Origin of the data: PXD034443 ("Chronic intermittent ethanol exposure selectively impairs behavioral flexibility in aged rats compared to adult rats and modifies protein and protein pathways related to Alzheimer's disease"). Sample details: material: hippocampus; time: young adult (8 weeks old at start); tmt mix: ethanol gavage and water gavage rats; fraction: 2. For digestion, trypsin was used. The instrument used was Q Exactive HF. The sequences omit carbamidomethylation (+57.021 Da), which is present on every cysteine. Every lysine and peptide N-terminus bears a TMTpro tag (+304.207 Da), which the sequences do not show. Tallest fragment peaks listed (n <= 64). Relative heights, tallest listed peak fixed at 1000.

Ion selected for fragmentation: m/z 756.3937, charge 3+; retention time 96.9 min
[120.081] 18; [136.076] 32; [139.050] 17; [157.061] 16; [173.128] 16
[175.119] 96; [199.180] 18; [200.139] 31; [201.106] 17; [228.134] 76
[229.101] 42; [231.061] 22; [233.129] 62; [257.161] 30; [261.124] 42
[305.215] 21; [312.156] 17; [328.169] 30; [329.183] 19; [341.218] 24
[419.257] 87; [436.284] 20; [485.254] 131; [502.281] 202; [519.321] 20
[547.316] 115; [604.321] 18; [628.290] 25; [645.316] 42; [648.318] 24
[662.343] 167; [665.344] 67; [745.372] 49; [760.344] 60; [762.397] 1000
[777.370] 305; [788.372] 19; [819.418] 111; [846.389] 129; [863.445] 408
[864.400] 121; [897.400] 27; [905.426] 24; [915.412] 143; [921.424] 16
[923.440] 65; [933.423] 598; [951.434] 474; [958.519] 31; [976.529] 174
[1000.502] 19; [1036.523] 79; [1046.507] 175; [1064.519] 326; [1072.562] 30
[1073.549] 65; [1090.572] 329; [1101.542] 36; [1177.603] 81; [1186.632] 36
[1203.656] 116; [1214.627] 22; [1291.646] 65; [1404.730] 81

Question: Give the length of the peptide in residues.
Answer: 17 residues.

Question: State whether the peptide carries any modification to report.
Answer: Modifications to report: none.

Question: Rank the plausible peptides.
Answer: NQDDSSLLNLTPYPMVR
Est. probability: 99%

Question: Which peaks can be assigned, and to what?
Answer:
* 136.076 = immonium Y
* 175.119 = y1
* 200.139 = int(LN-CO)
* 201.106 = int(PM-CO)
* 228.134 = int(LN)
* 229.101 = int(PM)
* 231.061 = int(DD)
* 233.129 = int(PY-CO)
* 257.161 = y2-NH3
* 261.124 = int(PY)
* 305.215 = whole tag
* 328.169 = int(PMV)
* 329.183 = int(NLT)
* 341.218 = int(LLN)
* 419.257 = b1
* 485.254 = y4-NH3
* 502.281 = y4
* 519.321 = a2
* 547.316 = b2
* 645.316 = b3-NH3
* 648.318 = y5-NH3
* 662.343 = b3
* 665.344 = y5
* 745.372 = y6-NH3
* 760.344 = b4-NH3
* 762.397 = y6
* 777.370 = b4
* 846.389 = b5-H2O
* 863.445 = y7
* 864.400 = b5
* 923.440 = a6
* 933.423 = b6-H2O
* 951.434 = b6
* 958.519 = y8-H2O
* 976.529 = y8
* 1036.523 = a7
* 1046.507 = b7-H2O
* 1064.519 = b7
* 1072.562 = y9-H2O
* 1073.549 = y9-NH3
* 1090.572 = y9
* 1177.603 = b8
* 1186.632 = y10-NH3
* 1203.656 = y10
* 1291.646 = b9
* 1404.730 = b10

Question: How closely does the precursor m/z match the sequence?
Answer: Error in ppm: +0.2 (calculated m/z 756.3936).

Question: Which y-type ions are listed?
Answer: y1, y4, y5, y6, y7, y8, y9 and y10.

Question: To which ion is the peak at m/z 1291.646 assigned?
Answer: You are looking at b9 at m/z 1291.646, which corresponds to the first 9 residues (NQDDSSLLN), charge 1+.

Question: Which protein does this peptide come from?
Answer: Regulator of G-protein signaling 7-binding protein (Rgs7bp, Q5FVH8), residues 226 to 242.